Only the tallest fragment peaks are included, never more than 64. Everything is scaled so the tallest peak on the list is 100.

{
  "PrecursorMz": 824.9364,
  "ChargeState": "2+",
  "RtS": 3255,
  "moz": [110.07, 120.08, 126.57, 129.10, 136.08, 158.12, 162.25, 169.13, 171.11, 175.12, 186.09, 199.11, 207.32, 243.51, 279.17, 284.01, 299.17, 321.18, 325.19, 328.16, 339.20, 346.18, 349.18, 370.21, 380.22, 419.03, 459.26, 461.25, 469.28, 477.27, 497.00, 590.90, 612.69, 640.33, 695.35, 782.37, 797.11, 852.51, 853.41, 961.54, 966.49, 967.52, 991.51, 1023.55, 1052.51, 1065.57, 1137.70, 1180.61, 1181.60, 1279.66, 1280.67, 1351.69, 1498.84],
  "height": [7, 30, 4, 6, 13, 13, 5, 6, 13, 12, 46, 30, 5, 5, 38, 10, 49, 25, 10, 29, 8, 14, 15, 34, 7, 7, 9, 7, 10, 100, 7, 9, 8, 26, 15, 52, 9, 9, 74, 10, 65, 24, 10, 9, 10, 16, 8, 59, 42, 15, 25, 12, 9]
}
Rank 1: ANLAVDVIASSFGQTR
Certainty: 99%
Elemental formula: C71H117N21O24
Calculated mass: 1647.8580 Da
Mass error: +0.1 ppm
Share of listed intensity explained: 49%
Species: Homo sapiens
Neutral mass: 1647.858 Da
Marked peaks: 853.41 [y(8)], 966.49 [y(9)], 1180.61 [y(11)], 782.37 [y(7)], 299.17 [b(3)], 186.09 [b(2)], 370.21 [b(4)], 120.08 [F immonium], 640.33 [y(12)^2+], 1065.57 [y(10)], 695.35 [y(6)], 1279.66 [y(12)], 171.11 [internal-AV], 175.12 [y(1)], 469.28 [b(5)], 1023.55 [b(11)-H2O], 461.25 [y(4)]

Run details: Species sampled: Homo sapiens. MS2 fragmentation method: HCD.